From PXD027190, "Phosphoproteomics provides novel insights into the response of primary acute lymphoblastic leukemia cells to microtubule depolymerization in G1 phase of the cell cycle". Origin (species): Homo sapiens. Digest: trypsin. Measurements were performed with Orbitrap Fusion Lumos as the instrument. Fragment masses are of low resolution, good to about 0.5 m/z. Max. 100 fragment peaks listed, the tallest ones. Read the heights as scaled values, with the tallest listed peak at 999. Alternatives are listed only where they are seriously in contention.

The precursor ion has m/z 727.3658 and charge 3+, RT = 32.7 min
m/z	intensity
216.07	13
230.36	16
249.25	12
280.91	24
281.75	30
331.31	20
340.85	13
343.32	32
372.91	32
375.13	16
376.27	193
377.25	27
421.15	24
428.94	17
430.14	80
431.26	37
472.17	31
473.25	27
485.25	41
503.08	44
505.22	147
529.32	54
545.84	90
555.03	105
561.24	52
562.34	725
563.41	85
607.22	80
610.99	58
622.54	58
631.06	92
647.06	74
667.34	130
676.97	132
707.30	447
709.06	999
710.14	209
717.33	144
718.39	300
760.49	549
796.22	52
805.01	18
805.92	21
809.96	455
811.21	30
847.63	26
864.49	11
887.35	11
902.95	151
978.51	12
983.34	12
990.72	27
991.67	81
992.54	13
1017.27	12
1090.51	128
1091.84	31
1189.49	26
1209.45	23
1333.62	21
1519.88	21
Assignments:
* 376.27 = y(1)
* 562.34 = y(2)
* 281.75 = y(2)++
* 718.39 = y(4)
* 847.63 = y(5)
* 1090.51 = y(6)
* 1189.49 = y(7)
* 343.32 = b(1)
* 991.67 = b(8)
* 1333.62 = b(10)
* 667.34 = b(10)++
* 760.49 = b(12)++
* 809.96 = b(13)++
* 902.95 = b(14)++
* 545.84 = b(9)++ or y(6)++
* 377.25 = y(1) iso1
* 563.41 = y(2) iso1
* 992.54 = b(8) iso1
Proposed peptide: [TMT6plex]-LGGGQYGEVY[Phospho]EGVWK[TMT6plex] (99%)
Monoisotopic mass: 2179.0757 Da
Explained intensity: 48%
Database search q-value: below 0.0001
Protein: Tyrosine-protein kinase ABL1 (ABL1, P00519)
Location: 248-262
Observed mass: 2179.076 Da
Residues whose order the peaks leave open: G2-E8